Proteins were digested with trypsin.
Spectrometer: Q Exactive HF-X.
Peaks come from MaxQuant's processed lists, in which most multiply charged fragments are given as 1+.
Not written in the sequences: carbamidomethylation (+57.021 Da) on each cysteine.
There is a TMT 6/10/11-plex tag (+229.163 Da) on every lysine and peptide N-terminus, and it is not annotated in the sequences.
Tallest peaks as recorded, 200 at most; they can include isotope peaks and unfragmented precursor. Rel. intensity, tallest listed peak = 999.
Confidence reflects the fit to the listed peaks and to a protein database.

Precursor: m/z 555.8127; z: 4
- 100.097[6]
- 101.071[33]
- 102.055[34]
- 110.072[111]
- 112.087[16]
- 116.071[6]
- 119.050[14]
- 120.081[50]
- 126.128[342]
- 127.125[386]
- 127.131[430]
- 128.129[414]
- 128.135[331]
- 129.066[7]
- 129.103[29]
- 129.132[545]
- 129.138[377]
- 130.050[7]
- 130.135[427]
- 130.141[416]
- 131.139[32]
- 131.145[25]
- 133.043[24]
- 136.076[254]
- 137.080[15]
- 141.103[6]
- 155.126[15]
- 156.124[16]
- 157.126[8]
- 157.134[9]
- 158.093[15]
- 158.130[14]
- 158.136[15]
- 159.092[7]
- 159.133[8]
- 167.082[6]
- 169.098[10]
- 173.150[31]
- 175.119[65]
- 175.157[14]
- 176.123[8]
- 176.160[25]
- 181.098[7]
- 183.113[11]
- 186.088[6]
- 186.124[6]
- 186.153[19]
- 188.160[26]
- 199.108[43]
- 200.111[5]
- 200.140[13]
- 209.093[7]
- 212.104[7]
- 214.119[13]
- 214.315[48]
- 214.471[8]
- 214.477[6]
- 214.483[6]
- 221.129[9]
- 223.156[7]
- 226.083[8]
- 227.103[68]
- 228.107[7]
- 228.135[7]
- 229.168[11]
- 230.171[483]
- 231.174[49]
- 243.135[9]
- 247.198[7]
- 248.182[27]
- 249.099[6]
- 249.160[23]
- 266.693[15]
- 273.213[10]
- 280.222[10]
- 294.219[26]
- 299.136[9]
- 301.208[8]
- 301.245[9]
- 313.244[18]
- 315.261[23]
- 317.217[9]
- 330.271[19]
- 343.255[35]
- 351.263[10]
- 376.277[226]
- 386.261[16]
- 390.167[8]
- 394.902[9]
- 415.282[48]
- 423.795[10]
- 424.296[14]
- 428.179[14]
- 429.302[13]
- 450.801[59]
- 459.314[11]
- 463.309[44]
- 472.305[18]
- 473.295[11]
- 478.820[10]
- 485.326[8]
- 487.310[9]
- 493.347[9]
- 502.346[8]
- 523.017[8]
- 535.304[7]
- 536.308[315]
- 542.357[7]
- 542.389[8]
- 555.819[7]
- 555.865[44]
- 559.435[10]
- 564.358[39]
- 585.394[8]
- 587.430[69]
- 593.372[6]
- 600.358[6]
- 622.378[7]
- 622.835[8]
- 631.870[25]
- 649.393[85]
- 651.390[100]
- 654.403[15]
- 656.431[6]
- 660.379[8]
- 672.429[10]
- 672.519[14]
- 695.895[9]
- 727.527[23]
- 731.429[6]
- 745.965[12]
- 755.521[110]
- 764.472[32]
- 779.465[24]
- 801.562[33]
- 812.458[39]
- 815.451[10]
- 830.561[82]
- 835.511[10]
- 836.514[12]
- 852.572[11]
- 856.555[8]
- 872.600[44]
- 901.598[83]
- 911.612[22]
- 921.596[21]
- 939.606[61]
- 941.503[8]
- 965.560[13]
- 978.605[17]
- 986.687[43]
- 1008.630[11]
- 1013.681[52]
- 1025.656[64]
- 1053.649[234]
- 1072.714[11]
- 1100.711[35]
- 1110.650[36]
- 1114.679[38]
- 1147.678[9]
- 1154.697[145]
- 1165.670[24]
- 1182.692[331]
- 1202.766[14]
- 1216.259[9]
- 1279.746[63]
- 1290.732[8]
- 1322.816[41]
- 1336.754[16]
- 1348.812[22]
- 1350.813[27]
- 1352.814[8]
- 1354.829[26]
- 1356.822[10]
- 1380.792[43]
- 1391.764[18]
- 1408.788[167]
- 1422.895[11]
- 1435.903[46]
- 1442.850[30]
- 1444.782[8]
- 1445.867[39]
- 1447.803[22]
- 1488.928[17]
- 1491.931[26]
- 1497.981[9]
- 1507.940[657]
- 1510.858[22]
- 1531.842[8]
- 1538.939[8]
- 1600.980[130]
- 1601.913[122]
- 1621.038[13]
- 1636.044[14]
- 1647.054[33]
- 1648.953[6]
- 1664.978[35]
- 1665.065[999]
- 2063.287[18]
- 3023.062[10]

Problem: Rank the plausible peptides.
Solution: KPAPSNEPEYLCK (almost certain, 99%)

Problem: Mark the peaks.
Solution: [(376.277, "y1"), (536.308, "y2"), (649.393, "y3"), (812.458, "y4"), (941.503, "y5"), (587.430, "b1"), (294.219, "b1++"), (755.521, "b3"), (852.572, "b4"), (939.606, "b5"), (1053.649, "b6"), (1182.692, "b7"), (1279.746, "b8"), (1408.788, "b9"), (921.596, "b5-H2O"), (1165.670, "b7-NH3"), (1391.764, "b9-NH3"), (695.895, "b9-H2O++"), (559.435, "a1"), (727.527, "a3"), (911.612, "a5"), (1025.656, "a6"), (1154.697, "a7"), (1380.792, "a9"), (555.819, "precursor++++"), (299.136, "internal PSN"), (390.167, "internal PEY"), (428.179, "internal PSNE"), (102.055, "immonium E"), (133.043, "immonium C(cam)"), (136.076, "immonium Y"), (230.171, "intact tag"), (126.128, "tag reporter"), (127.125, "tag reporter"), (127.131, "tag reporter"), (128.129, "tag reporter"), (128.135, "tag reporter"), (129.132, "tag reporter"), (129.138, "tag reporter"), (130.135, "tag reporter"), (130.141, "tag reporter"), (131.139, "tag reporter"), (131.145, "tag reporter"), (137.080, "immonium Y isotope"), (231.174, "intact tag isotope")]